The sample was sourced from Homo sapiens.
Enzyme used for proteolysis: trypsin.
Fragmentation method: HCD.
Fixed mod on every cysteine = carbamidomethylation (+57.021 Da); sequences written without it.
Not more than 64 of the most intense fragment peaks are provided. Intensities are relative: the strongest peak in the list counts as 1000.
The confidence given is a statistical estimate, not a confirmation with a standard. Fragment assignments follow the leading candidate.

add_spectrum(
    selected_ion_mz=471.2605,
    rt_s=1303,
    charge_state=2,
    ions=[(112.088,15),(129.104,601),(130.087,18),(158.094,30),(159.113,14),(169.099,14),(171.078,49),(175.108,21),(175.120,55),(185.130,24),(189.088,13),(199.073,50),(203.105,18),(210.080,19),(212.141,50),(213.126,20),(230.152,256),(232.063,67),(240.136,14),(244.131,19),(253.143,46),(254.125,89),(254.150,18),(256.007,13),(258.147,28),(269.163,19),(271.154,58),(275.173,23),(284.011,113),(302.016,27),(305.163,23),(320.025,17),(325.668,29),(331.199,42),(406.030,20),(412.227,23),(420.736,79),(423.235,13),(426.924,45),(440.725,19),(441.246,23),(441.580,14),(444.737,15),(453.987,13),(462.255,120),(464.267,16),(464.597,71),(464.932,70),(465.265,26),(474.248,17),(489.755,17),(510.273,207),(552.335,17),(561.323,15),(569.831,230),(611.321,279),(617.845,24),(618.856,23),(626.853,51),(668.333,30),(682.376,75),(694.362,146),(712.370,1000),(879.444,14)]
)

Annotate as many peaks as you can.
712.370 -> y6 | 611.321 -> y5 | 230.152 -> b2 | 510.273 -> y4 | 694.362 -> y6-H2O | 462.255 -> precursor-H2O(2+) | 420.736 -> y7(2+) | 175.120 -> y1 | 212.141 -> b2-H2O | 171.078 -> int. TS-H2O | 331.199 -> b3 | 158.094 -> y1-NH3 | 305.163 -> y2-NH3 | 412.227 -> y7-NH3(2+) | 175.108 -> int. TT-CO | 213.126 -> b2-NH3 | 203.105 -> int. TT | 112.088 -> Imm-R-NH3 | 423.235 -> y3 | 189.088 -> int. TS

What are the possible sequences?
TKTTSTFR (prob. 0.99)

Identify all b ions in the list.
b2 and b3.

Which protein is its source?
Retinol-binding protein 2 (RBP2, P50120), residues 52 to 59.

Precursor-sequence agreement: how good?
We calculate m/z 471.2562, so the error is +9.2 ppm.